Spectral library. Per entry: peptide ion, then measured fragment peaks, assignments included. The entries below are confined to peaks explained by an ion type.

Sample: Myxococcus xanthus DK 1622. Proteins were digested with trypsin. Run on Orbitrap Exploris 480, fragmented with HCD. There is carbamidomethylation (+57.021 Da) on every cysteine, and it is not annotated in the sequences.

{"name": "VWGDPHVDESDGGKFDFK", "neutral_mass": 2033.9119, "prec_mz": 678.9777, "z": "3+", "moz": [258.160,276.171,286.155,294.181,359.135,399.711,407.168,449.216,458.204,556.278,645.955,692.317,740.836,780.353,789.365,798.417,866.386,871.378,875.389,913.439,968.428,1000.474,1129.506,1244.539,1343.615], "rel": [31,3,24,36,6,7,5,5,7,6,10,4,9,13,100,8,3,9,43,4,32,5,6,16,10], "assignment": ["a2","y2-18","b2","y2","int. WGD","y7(2+)","int. GDPH","int. DPHV","b4","y4","y17(3+)","b6","y13(2+)","y14-18(2+)","y14(2+)","y7","y16-18(2+)","b16(2+)","y16(2+)","y8","y17(2+)","y9","y10","y11","y12"]}
Match confidence: 99%

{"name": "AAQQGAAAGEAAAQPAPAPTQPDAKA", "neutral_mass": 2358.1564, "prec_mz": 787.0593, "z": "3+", "moz": [257.125,271.140,289.188,297.155,329.144,382.172,399.198,414.216,439.191,495.256,498.261,501.267,510.230,527.257,581.270,582.307,598.294,669.331,827.425,855.395,898.459,926.433,995.515,1066.551,1068.510,1163.606,1196.567,1274.642], "rel": [6,14,8,7,7,8,10,16,6,7,39,33,8,13,6,24,15,16,40,23,6,25,100,9,14,98,17,7], "assignment": ["int. QQ","b3","y3","int. AQP","int. AAGE","b4-17","b4","y8(2+)","b5-17","int. PAPTQ","y10(2+)","y5","b6-17","b6","b7-17","y12(2+)","b7","b8","y8","b10","y9","b11","y10","y11","b13","y12","b14","y13-17"]}
Match confidence: 99%